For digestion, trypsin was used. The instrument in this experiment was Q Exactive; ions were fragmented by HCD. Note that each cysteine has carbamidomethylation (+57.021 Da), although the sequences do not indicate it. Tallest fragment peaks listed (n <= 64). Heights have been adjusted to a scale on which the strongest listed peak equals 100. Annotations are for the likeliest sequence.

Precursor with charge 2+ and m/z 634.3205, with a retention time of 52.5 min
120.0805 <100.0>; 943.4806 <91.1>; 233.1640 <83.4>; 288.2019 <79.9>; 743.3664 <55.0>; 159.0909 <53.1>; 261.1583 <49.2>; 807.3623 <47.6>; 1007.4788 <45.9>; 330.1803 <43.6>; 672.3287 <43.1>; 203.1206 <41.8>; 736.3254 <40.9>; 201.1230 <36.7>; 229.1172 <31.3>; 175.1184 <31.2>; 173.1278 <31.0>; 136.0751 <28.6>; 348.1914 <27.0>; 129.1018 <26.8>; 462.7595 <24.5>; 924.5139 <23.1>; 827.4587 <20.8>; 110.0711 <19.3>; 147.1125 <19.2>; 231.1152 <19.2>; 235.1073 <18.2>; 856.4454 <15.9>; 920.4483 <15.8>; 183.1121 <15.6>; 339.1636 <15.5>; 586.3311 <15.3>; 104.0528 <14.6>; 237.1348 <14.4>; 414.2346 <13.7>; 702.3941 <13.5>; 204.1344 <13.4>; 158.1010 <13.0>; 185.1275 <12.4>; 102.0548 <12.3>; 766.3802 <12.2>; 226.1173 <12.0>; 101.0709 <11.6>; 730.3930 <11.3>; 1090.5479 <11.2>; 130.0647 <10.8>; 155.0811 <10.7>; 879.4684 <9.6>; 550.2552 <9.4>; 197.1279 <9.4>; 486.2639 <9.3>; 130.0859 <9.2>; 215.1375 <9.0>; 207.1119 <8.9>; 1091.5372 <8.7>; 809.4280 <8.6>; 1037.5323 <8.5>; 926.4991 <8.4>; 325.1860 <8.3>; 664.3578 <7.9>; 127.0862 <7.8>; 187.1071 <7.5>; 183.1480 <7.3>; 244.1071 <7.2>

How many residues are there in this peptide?
The peptide is 11 residues long.

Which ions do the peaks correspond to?
120.0805: immonium F | 943.4806: y9-CH4SO | 233.1640: a2 | 288.2019: y2 | 743.3664: y7-CH4SO | 261.1583: b2 | 807.3623: y7 | 1007.4788: y9 | 330.1803: b3-H2O | 672.3287: y6-CH4SO | 736.3254: y6 | 175.1184: y1 | 348.1914: b3 | 856.4454: y8-CH4SO | 920.4483: y8 | 104.0528: immonium M | 102.0548: immonium E | 1090.5479: y10-CH4SO | 486.2639: y4-CH4SO

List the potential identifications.
IFSLAGEM(+15.99)DIR
Assignment confidence: secure, 99%

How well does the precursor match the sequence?
Expected m/z 634.3212; deviation -1.1 ppm.